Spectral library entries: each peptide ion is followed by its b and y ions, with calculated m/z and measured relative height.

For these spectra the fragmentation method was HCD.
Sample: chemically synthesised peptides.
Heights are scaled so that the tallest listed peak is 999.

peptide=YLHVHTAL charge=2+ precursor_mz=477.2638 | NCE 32
132.102 703 y1
203.139 510 y2
221.126 112 y4²⁺
277.155 275 b2
304.187 102 y3
325.674 449 b5²⁺
339.190 500 y6²⁺
376.198 999 b6²⁺
395.732 214 y7²⁺
411.716 357 b7²⁺
414.214 928 b3
441.246 775 y4
513.282 387 b4
540.314 245 y5
650.341 489 b5
677.373 754 y6
751.389 173 b6

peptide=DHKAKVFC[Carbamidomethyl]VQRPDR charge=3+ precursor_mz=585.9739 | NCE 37
175.119 599 y1
253.093 849 b2
381.188 70 b3
387.199 90 y3
452.225 60 b4
539.267 80 y8²⁺
588.801 210 y9²⁺
652.848 340 y10²⁺
671.358 30 y5
688.367 999 y11²⁺
752.414 579 y12²⁺

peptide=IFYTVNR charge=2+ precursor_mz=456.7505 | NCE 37
175.119 400 y1
261.160 110 b2
289.162 70 y2
388.230 150 y3
489.278 440 y4
652.341 999 y5
799.410 350 y6

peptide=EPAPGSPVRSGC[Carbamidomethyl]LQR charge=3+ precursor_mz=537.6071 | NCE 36
175.119 110 y1
227.103 20 b2
303.178 10 y2
416.262 10 y3
438.727 30 y7²⁺
488.261 40 y8²⁺
536.788 460 y9²⁺
580.304 250 y10²⁺
608.814 999 y11²⁺
633.314 40 y5
657.341 909 y12²⁺
692.859 380 y13²⁺
720.346 70 y6
741.386 20 y14²⁺

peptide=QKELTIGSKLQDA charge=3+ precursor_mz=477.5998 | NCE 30
205.082 230 y2
257.161 40 b2
300.671 60 b5²⁺
333.140 80 y3
357.213 20 b6²⁺
416.232 20 y8²⁺
446.225 60 y4
493.287 40 b9²⁺
499.287 80 b4
574.320 120 y5
600.335 330 b5
613.859 30 b11²⁺
661.352 160 y6
671.372 130 b12²⁺
713.419 40 b6
718.373 999 y7
831.457 90 y8
857.473 20 b8
932.505 60 y9
985.568 40 b9

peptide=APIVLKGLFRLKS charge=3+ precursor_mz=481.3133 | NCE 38
106.050 120 y1
169.097 480 b2
234.145 70 y2
282.181 120 b3
325.703 20 y5²⁺
381.250 50 b4
382.245 30 y6²⁺
410.756 50 y7²⁺
474.803 609 y8²⁺
503.330 70 y4
531.345 290 y9²⁺
580.879 300 y10²⁺
637.421 220 y11²⁺
650.398 260 y5
685.948 40 y12²⁺
763.482 110 y6
820.504 999 y7
948.599 380 y8
1061.683 210 y9
1160.751 50 y10

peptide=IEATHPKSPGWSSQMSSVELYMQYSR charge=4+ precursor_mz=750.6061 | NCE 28
175.119 152 y1
243.134 119 b2
262.151 119 y2
342.660 102 y5²⁺
424.192 85 y6²⁺
425.214 203 y3
502.916 102 b14³⁺
552.278 186 b5
553.273 508 y4
684.313 830 y5
718.349 135 b20³⁺
753.870 322 b14²⁺
819.391 203 b15²⁺
847.377 999 y6
862.907 102 b16²⁺
906.423 186 b17²⁺
955.957 152 b18²⁺
960.461 440 y7
1018.532 68 b10
1020.478 694 b19²⁺
1077.020 152 b20²⁺
1089.503 305 y8
1275.604 68 y10

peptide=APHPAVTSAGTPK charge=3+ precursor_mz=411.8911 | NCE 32
147.113 140 y1
169.097 160 b2
237.627 60 b5²⁺
244.166 999 y2
280.656 10 y6²⁺
306.156 500 b3
337.685 10 b7²⁺
345.213 50 y3
402.235 200 y4
403.209 130 b4
473.272 320 y5
474.246 330 b5
560.304 420 y6
573.314 340 b6
661.352 140 y7
674.362 30 b7
760.420 10 y8
761.394 20 b8
928.510 40 y10

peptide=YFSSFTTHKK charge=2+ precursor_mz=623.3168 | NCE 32
147.113 60 y1
275.208 80 y2
311.139 320 b2
381.219 20 y6²⁺
398.171 60 b3
412.267 120 y3
424.735 40 y7²⁺
468.251 200 y8²⁺
513.314 80 y4
541.785 190 y9²⁺
614.362 120 y5
761.430 140 y6
848.462 230 y7
935.495 999 y8
1082.563 140 y9
1099.521 30 b9

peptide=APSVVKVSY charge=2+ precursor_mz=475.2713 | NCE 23
169.097 200 b2
182.081 130 y1
256.129 60 b3
269.113 100 y2
355.198 60 b4
368.182 10 y3
384.734 20 b8²⁺
391.226 40 y7²⁺
439.753 999 y8²⁺
454.266 30 b5
496.277 60 y4
582.361 20 b6
595.345 270 y5
681.429 70 b7
694.413 90 y6
768.461 70 b8
781.445 480 y7
878.498 40 y8